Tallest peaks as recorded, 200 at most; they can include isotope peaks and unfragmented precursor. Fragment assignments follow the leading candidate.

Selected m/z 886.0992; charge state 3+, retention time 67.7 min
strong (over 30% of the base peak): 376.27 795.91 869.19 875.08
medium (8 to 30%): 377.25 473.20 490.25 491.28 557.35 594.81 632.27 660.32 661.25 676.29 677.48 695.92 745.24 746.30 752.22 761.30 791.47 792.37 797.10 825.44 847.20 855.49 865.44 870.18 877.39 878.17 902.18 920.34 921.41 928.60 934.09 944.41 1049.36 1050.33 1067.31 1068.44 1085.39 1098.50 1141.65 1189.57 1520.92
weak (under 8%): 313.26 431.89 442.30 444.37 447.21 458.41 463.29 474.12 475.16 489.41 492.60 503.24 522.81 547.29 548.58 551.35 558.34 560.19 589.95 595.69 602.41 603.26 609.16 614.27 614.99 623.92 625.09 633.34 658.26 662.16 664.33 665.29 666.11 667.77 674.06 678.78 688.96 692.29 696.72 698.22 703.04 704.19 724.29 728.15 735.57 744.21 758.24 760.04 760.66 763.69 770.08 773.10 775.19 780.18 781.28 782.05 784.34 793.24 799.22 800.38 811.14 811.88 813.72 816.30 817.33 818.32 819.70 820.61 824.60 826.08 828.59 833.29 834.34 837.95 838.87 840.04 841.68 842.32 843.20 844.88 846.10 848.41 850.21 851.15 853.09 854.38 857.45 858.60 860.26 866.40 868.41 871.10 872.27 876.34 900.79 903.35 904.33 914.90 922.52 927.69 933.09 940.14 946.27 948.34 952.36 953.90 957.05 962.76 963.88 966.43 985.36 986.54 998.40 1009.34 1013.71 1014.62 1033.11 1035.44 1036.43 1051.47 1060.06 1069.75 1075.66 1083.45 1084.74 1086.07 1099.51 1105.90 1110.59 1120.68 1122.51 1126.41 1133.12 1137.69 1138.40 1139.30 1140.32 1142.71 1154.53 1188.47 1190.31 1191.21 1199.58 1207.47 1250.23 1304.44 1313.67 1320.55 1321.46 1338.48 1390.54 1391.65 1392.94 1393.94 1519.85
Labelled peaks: 376.27 -> y1+; 490.25 -> y2+; 676.29 -> y3+; 791.47 -> y4+; 920.34 -> y5+; 1067.31 -> y6+; 1138.40 -> y7+; 557.35 -> b3+; 614.27 -> b4+; 745.24 -> b5+; 816.30 -> b6+; 944.41 -> b7+; 1188.47 -> b9+; 594.81 -> b9++; 1390.54 -> b11+; 695.92 -> b11++; 869.19 -> b14++; 1049.36 -> y6-H2O+; 660.32 -> b10++ or y9-H2O++; 377.25 -> y1+ 13C; 491.28 -> y2+ 13C; 558.34 -> b3+ 13C; 746.30 -> b5+ 13C; 792.37 -> y4+ 13C; 1391.65 -> b11+ 13C
Call: (+229.16)-DVLGMAQDEMAQAFEDWNK(+229.16)
Confidence in the match: very high, 99%
Modifications: a TMT 6/10/11-plex tag on the N-terminus and a TMT 6/10/11-plex tag on K19
Calculated mass: 2655.2715 Da
Error: +1.6 ppm
Cleavages seen: 14 of 18
Species: Homo sapiens

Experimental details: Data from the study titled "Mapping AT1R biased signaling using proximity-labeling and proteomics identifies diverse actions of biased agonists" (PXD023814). organism=Homo sapiens. Sample conditions: material: cells (streptavidin-enriched proximity-labeled proteins); genotype: doxycycline-inducible AT1R-APEX overexpression; extract: biotin-streptavidin enrichment; method: TMT multiplexed labeling, Orbitrap. Proteolytic enzyme: trypsin. Which fragmentation method? CID. Expect fragment mass errors of up to 0.5 m/z.